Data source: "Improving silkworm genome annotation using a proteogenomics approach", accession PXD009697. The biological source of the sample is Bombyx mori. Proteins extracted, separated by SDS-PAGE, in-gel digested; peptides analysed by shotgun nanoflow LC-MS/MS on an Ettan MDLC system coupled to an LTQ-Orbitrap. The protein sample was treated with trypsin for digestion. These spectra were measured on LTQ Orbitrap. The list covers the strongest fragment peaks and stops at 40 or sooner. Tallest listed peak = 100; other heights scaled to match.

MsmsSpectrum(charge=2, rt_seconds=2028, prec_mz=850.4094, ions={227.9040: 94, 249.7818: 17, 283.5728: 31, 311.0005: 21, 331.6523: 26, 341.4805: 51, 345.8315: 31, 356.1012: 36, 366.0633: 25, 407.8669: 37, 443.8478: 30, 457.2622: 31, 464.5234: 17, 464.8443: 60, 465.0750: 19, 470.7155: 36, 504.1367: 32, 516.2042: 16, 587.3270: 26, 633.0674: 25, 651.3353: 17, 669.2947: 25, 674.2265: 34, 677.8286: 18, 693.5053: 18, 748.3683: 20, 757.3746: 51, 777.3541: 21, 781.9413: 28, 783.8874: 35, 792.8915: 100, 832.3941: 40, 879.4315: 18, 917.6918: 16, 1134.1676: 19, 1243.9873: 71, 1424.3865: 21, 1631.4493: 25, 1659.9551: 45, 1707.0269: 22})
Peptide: DAPDFFKDIEHHTK
Posterior probability: 90%
Other candidates: n/a
Elemental formula: C77H110N20O24 | Theoretical neutral mass: 1698.8002 Da | Error: +2.4 ppm | Intensity explained: 20% | Backbone bonds with an ion: 5 of 13 | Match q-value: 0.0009 | Order not fixed by the main ion series: P3-D4, F5-K7, D8-T13
Marked peaks: 651.3353: y10²⁺ | 748.3683: y12-H2O²⁺ | 757.3746: y12²⁺ | 777.3541: b13²⁺ | 783.8874: y13-H2O²⁺ | 792.8915: y13²⁺ | 879.4315: y7